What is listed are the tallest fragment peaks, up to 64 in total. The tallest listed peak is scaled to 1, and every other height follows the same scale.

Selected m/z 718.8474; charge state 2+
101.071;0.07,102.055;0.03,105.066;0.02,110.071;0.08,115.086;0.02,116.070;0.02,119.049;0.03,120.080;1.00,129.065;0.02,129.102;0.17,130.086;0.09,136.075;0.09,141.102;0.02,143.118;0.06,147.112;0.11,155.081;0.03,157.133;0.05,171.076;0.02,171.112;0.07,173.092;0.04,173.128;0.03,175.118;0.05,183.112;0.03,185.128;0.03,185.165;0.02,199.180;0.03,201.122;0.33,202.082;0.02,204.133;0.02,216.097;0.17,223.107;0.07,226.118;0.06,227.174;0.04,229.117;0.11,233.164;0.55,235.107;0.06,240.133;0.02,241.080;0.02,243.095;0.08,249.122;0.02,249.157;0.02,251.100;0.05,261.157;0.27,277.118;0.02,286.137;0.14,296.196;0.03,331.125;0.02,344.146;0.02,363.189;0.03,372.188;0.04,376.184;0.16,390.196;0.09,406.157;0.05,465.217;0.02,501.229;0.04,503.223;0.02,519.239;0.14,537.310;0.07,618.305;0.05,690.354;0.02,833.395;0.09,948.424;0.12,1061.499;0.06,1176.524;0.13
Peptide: unassigned
Measured neutral mass: 1435.680 Da

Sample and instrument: The sample under study is from Saccharomycopsis capsularis. Sample details: strain: CBS5638; material: cells; time: 3 days (vegetative growth); medium: YPD agar. The proteins had been digested by trypsin. MS used: Q Exactive. Processing: isotope clusters collapsed and converted to charge 1; other peaks left as measured.